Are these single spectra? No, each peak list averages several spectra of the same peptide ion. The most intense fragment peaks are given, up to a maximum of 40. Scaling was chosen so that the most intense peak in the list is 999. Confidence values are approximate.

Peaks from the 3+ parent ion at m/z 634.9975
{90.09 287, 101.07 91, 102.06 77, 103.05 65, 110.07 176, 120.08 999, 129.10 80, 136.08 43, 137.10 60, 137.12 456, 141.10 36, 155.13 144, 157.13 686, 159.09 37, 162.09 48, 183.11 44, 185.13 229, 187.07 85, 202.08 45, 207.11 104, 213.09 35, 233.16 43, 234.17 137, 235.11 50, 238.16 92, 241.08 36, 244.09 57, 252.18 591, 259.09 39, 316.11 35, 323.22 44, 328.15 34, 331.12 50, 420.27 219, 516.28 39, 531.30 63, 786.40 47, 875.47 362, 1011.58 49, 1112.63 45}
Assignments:
155.13 → y1
252.18 → y2
323.22 → y3
420.27 → y4
875.47 → y8
1011.58 → y9
1112.63 → y10
786.40 → y15(2+)
185.13 → b2
137.12 → y1-H2O
234.17 → y2-H2O
531.30 → y5-NH3
157.13 → a2
187.07 → internal-GE
202.08 → internal-SGG
207.11 → internal-FS-CO
235.11 → internal-FS
238.16 → internal-TK(+8)
241.08 → internal-EE-H2O
244.09 → internal-GGE
259.09 → internal-EE
316.11 → internal-GEE
328.15 → internal-PTE
331.12 → internal-SGGE
101.07 → imm. Q
102.06 → imm. E
120.08 → imm. F
Ranking:
#1 ALFSGGEETK(+8)PTEQPAPK(+8) (0.99)
Modifications: a heavy SILAC label on K10 and a heavy SILAC label on K18; Calculated monoisotopic mass: 1901.9706 Da; Bonds covered: 9 of 17; Source protein: Ribonuclease E (rne, P21513); Location: 580-597; Protein's organism: Escherichia coli; Order taken from the database: A1-L2, S4-E8, P11-Q14

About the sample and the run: The sample derives from Escherichia coli. The spectra were recorded with HCD fragmentation.